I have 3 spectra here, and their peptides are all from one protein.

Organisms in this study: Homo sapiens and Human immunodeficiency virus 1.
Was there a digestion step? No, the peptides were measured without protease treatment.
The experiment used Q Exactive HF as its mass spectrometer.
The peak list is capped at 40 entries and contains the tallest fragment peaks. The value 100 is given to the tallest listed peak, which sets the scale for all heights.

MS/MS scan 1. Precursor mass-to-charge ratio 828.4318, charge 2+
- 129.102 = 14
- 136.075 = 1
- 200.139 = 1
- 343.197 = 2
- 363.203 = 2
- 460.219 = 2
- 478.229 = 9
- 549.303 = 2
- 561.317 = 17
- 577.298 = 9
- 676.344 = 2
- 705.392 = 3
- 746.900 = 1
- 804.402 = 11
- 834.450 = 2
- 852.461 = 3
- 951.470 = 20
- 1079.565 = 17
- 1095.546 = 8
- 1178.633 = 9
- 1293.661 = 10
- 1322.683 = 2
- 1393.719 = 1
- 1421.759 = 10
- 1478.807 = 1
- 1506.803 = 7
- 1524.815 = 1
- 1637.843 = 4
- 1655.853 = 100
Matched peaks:
| m/z | ion |
|---|---|
| 561.317 | y5 |
| 676.344 | y6 |
| 804.402 | y8 |
| 951.470 | y9 |
| 1079.565 | y10 |
| 1178.633 | y11 |
| 1293.661 | y12 |
| 1421.759 | y13 |
| 746.900 | y14^2 |
| 363.203 | b3 |
| 478.229 | b4 |
| 577.298 | b5 |
| 705.392 | b6 |
| 852.461 | b7 |
| 1095.546 | b10 |
| 1322.683 | b12 |
| 1393.719 | b13 |
| 1506.803 | b14 |
| 460.219 | b4-H2O |
| 834.450 | b7-H2O |
| 549.303 | a5 |
| 1478.807 | a14 |
| 1655.853 | prec |
| 200.139 | int(AK) |
| 343.197 | int(KDV) |
| 136.075 | immonium Y |
Best match: YAKDVKFGADARALM, 99%

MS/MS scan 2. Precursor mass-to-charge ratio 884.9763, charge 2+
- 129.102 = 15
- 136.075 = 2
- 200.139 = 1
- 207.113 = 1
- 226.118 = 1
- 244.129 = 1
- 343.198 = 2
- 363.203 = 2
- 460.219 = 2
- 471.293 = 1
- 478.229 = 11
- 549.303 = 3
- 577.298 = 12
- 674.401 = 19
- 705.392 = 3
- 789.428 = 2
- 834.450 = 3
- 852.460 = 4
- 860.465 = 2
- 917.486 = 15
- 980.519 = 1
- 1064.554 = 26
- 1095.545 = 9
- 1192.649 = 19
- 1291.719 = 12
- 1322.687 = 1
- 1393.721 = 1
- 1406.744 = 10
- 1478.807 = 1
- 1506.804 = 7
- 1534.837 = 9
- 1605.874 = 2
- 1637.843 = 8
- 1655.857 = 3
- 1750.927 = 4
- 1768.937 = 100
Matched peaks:
| m/z | ion |
|---|---|
| 674.401 | y6 |
| 789.428 | y7 |
| 860.465 | y8 |
| 917.486 | y9 |
| 1064.554 | y10 |
| 1192.649 | y11 |
| 1291.719 | y12 |
| 1406.744 | y13 |
| 1534.837 | y14 |
| 1605.874 | y15 |
| 363.203 | b3 |
| 478.229 | b4 |
| 577.298 | b5 |
| 705.392 | b6 |
| 852.460 | b7 |
| 980.519 | b9 |
| 1095.545 | b10 |
| 1322.687 | b12 |
| 1393.721 | b13 |
| 1506.804 | b14 |
| 1637.843 | b15 |
| 460.219 | b4-H2O |
| 834.450 | b7-H2O |
| 207.113 | a2 |
| 549.303 | a5 |
| 1478.807 | a14 |
| 1768.937 | prec |
| 200.139 | int(AK) |
| 244.129 | int(KD) |
| 343.198 | int(KDV) |
| 471.293 | int(KDVK) |
| 136.075 | immonium Y |
Best match: YAKDVKFGADARALML, 99%

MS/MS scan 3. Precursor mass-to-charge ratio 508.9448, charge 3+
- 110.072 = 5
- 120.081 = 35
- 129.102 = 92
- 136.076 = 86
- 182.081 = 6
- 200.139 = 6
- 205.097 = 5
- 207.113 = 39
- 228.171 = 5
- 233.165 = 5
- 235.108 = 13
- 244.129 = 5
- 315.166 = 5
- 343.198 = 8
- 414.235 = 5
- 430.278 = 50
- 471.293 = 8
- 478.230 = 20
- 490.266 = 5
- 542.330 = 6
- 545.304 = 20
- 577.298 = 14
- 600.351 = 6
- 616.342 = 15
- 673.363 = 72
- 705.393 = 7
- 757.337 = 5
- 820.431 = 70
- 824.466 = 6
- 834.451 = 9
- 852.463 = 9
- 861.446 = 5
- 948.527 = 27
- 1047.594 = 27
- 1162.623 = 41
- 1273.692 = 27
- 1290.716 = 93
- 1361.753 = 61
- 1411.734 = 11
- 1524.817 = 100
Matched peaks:
| m/z | ion |
|---|---|
| 430.278 | y4 |
| 545.304 | y5 |
| 616.342 | y6 |
| 673.363 | y7 |
| 820.431 | y8 |
| 948.527 | y9 |
| 1047.594 | y10 |
| 1162.623 | y11 |
| 1290.716 | y12 |
| 1361.753 | y13 |
| 235.108 | b2 |
| 478.230 | b4 |
| 577.298 | b5 |
| 705.393 | b6 |
| 852.463 | b7 |
| 1273.692 | y12-NH3 |
| 834.451 | b7-H2O |
| 207.113 | a2 |
| 824.466 | a7 |
| 1524.817 | prec |
| 200.139 | int(AK) |
| 205.097 | int(FG) |
| 228.171 | int(VK) |
| 244.129 | int(KD) |
| 315.166 | int(AKD) |
| 343.198 | int(KDV) |
| 414.235 | int(AKDV) |
| 471.293 | int(KDVK) |
| 490.266 | int(DVKF) |
| 120.081 | immonium F |
| 136.076 | immonium Y |
Best match: YAKDVKFGADARAL, 99%

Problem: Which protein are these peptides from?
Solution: 60 kDa heat shock protein, mitochondrial (HSPD1, P10809, Homo sapiens).

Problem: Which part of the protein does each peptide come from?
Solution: YAKDVKFGADARAL (26-39), YAKDVKFGADARALM (26-40), YAKDVKFGADARALML (26-41).

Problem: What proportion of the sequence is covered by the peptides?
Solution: Covered residues: 16/573 (3%).